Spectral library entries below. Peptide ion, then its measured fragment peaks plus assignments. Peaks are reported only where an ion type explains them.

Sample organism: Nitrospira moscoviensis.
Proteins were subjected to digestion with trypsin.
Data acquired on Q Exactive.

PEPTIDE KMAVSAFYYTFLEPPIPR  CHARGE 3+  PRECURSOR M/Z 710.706
167.117 : 12 "PP-CO internal";
175.118 : 48 "y1";
183.149 : 55 "PI-CO internal";
195.111 : 19 "PP internal";
203.084 : 16 "MA internal";
211.143 : 15 "PI internal";
215.138 : 14 "LE-CO internal";
221.127 : 46 "TF-CO internal";
233.163 : 50 "FL-CO internal";
241.657 : 38 "y4²⁺";
243.133 : 26 "LE internal";
247.107 : 43 "YT-H2O internal";
249.122 : 31 "TF internal";
255.144 : 70 "y2-NH3";
261.159 : 31 "FL internal";
265.117 : 14 "YT internal";
272.170 : 156 "y2";
283.142 : 17 "FY-CO internal";
290.183 : 183 "y5²⁺";
306.143 : 35 "SAF internal";
308.196 : 68 "PPI internal";
311.137 : 14 "FY internal";
329.182 : 11 "AVSA internal";
331.177 : 16 "b3";
362.206 : 11 "TFL internal";
385.253 : 15 "y3";
410.168 : 42 "YYT-H2O internal";
428.179 : 10 "YYT internal";
430.247 : 24 "b4";
469.205 : 24 "SAFY internal";
482.306 : 186 "y4";
517.278 : 10 "b5";
562.333 : 67 "y5-NH3";
579.359 : 999 "y5";
588.314 : 33 "b6";
690.391 : 43 "y6-H2O";
708.400 : 131 "y6";
735.383 : 116 "b7";
821.483 : 140 "y7";
898.446 : 107 "b8";
968.551 : 98 "y8";
1061.504 : 37 "b9";
1069.598 : 52 "y9";
1144.544 : 58 "b10-H2O";
1162.554 : 35 "b10";
1291.600 : 14 "b11-H2O";
1309.630 : 24 "b11"
Estimated probability: 0.99